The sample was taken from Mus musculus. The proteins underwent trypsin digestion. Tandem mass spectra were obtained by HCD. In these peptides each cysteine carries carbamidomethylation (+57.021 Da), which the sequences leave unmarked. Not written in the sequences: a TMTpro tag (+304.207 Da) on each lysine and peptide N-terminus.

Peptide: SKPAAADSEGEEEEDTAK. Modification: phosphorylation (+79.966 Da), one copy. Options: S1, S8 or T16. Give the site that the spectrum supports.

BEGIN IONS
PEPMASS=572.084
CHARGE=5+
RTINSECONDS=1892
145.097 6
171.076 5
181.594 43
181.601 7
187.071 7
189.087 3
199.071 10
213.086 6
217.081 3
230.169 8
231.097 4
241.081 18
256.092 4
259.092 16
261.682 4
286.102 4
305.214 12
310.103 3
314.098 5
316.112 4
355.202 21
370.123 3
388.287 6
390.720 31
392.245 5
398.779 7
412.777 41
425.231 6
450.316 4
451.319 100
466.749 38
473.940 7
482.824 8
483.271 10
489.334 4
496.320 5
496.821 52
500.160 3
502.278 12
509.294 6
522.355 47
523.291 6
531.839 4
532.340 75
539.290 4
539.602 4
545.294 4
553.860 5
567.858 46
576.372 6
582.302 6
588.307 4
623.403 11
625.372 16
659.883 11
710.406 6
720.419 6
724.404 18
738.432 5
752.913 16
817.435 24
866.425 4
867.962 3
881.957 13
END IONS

S8 is the site: SKPAAADS[Phospho]EGEEEEDTAK. A modification at S8 accounts for b4++ at 496.821, b5++ at 532.340 and b6++ at 567.858, whereas one at S1 does not. Judged by y3+ at 623.403, y4+ at 738.432 and b11++ at 866.425, the fit is to S8 and not to T16.

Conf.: secure, 99%
Matched peaks:
* 187.071 = internal-AD
* 189.087 = internal-DT-CO
* 199.071 = internal-DT-H2O
* 217.081 = internal-DT
* 231.097 = internal-EE-CO
* 241.081 = internal-EE-H2O
* 259.092 = internal-EE
* 261.682 = y2++
* 305.214 = tag ion
* 316.112 = internal-EGE
* 392.245 = b1+
* 412.777 = b2++
* 425.231 = y5-H2O++
* 451.319 = y1+
* 496.821 = b4++
* 522.355 = y2+
* 532.340 = b5++
* 567.858 = b6++
* 623.403 = y3+
* 625.372 = b7++
* 659.883 = b8-H3PO4++
* 720.419 = y4-H2O+
* 724.404 = b9-H3PO4++
* 738.432 = y4+
* 752.913 = b10-H3PO4++
* 817.435 = b11-H3PO4++
* 866.425 = b11++
* 881.957 = b12-H3PO4++